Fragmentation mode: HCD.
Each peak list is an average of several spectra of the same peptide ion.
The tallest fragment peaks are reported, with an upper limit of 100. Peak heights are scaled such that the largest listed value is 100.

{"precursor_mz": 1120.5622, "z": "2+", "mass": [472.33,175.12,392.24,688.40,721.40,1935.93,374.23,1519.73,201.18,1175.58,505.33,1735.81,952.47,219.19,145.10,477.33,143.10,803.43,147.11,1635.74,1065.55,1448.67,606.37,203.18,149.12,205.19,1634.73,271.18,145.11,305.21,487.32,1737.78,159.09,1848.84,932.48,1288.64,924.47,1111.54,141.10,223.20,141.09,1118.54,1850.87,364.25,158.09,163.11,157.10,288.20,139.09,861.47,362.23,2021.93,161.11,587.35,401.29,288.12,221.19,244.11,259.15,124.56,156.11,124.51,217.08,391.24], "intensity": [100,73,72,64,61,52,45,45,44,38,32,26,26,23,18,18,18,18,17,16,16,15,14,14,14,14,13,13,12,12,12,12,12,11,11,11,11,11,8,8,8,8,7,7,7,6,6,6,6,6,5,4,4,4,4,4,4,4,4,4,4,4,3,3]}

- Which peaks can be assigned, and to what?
  472.33 is y4, 175.12 is y1, 392.24 is b1, 688.40 is y6, 721.40 is b4, 1519.73 is y13, 1175.58 is y10, 505.33 is b2, 1735.81 is y15, 952.47 is b6, 477.33 is a2, 803.43 is y7, 1635.74 is b12-H2O, 1065.55 is b7, 1448.67 is y12, 606.37 is b3, 1634.73 is y14, 271.18 is y2-NH3, 305.21 is tag ion, 487.32 is b2-H2O, 159.09 is Imm-W, 1848.84 is y16, 932.48 is y8, 1288.64 is y11, 924.47 is a6, 1111.54 is precursor-H2O++, 1118.54 is y9, 364.25 is a1, 158.09 is y1-NH3, 288.20 is y2, 587.35 is y5, 401.29 is y3, 288.12 is int(TDA), 244.11 is int(GW), 217.08 is int(TD)

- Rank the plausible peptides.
  (+304.21)-SITDAC(+57.02)IGWEDTDALLR
Assignment confidence: 0.99

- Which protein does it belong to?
  Phospho-2-dehydro-3-deoxyheptonate aldolase, Phe-sensitive (aroG, P0AB91), residues 323 to 339.

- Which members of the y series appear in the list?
  y1, y2, y3, y4, y5, y6, y7, y8, y9, y10, y11, y12, y13, y14, y15 and y16.

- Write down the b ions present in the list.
  b1, b2, b3, b4, b6 and b7.

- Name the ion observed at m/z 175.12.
  That's y1 at m/z 175.12, in other words the last residue (R), charge 1+.